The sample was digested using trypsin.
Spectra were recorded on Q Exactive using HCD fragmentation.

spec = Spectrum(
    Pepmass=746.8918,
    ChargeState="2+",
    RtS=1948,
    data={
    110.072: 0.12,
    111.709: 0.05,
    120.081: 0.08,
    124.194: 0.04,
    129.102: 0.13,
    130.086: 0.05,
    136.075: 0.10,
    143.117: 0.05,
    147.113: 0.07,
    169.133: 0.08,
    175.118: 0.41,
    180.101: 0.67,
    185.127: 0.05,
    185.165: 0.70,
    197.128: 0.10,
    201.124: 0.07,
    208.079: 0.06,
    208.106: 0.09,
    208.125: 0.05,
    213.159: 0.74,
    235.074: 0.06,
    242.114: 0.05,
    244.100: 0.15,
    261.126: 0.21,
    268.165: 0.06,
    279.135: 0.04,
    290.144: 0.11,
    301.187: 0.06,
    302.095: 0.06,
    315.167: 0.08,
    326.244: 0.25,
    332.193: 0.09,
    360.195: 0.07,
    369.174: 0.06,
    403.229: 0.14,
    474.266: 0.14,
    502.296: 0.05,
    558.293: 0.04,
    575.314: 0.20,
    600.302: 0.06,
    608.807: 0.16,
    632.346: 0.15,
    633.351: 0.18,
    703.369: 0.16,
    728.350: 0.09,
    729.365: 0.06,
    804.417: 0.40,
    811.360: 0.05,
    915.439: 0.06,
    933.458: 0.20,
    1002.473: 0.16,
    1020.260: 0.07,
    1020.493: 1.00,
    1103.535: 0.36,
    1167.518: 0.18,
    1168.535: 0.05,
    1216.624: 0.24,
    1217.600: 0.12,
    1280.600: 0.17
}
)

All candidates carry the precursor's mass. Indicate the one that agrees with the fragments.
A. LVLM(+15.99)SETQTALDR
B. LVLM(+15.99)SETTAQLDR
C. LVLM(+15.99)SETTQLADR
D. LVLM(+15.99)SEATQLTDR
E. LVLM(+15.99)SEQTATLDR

A, peptide LVLM(+15.99)SETQTALDR. Matched b and y ions per candidate: 13 for A, 11 for B, 11 for C, 10 for D and 11 for E.

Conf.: 0.99
Peak assignments: 1020.493 y9+, 213.159 b2+, 185.165 a2+, 175.118 y1+, 804.417 y7+, 1103.535 y10-CH4SO+, 326.244 b3+, 261.126 internal-LM(+15.99), 933.458 y8+, 575.314 y5+, 1167.518 y10+, 1280.600 y11+, 1002.473 b9-NH3+, 703.369 y6+, 403.229 y3+, 474.266 y4+, 290.144 y2+, 360.195 internal-VLM(+15.99), 915.439 y8-H2O+, 235.074 internal-M(+15.99)S, 185.127 internal-AL, 558.293 y5-NH3+